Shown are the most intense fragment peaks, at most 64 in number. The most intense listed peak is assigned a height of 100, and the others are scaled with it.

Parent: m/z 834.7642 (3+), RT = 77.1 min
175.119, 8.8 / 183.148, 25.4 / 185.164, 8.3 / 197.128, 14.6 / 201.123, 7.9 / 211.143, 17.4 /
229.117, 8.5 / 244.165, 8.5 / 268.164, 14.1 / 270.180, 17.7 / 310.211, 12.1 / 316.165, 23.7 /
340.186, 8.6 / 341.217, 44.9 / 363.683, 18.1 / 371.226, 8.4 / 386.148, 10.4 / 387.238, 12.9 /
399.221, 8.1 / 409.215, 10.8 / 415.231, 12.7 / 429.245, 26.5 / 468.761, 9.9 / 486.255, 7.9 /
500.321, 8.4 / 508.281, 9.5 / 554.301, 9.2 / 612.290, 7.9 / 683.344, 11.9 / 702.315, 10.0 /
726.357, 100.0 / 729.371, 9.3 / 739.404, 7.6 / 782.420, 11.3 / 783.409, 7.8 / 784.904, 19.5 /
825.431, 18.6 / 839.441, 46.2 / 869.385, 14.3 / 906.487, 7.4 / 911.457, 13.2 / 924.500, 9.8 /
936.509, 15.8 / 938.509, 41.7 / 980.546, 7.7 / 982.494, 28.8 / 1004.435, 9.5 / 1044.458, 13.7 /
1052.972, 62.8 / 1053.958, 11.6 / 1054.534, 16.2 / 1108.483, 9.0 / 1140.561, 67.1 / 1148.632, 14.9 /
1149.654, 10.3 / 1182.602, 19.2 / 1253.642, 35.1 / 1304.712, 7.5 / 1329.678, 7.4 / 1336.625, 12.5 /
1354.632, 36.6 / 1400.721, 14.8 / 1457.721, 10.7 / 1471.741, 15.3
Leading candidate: EKIDPLEVEEGDPIVLPC[Propionamide]NPPK
P(correct): 0.99
Mods: propionamide on C18
Elemental formula: C111H180N26O37S
Calculated mass: 2501.2723 Da
Error: -0.6 ppm
Explained intensity: 34%
Backbone bonds with an ion: 10 of 21
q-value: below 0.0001
From protein: Neural cell adhesion molecule L1-like protein (CHL1, O00533)
Protein positions: 136-157
Taxon: Homo sapiens
Precursor neutral mass: 2501.271 Da
Ion assignments: y2 = 244.165 | y3 = 341.217 | y6 = 726.357 | y6^2 = 363.683 | y7 = 839.441 | y8 = 938.509 | b3 = 371.226 | b4 = 486.255 | b7 = 825.431 | b8 = 924.500 | b12 = 1354.632 | b6-NH3^2 = 340.186 | b8-H2O = 906.487 | b12-H2O = 1336.625 | int. PIV = 310.211 | int. PC[Propionamide]N = 386.148

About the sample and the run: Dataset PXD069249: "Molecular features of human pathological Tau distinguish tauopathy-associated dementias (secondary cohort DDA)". The sample comes from Homo sapiens. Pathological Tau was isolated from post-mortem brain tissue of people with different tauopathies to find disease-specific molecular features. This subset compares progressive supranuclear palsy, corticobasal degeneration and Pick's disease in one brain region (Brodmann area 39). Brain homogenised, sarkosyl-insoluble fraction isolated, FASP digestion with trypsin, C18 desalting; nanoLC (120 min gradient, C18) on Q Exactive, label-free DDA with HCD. The sample: material: brain tissue, Brodmann area 39; extract: sarkosyl-insoluble fraction; clinical group: Pick's disease. Digest: trypsin. Spectra from Q Exactive HF, fragmentation method HCD.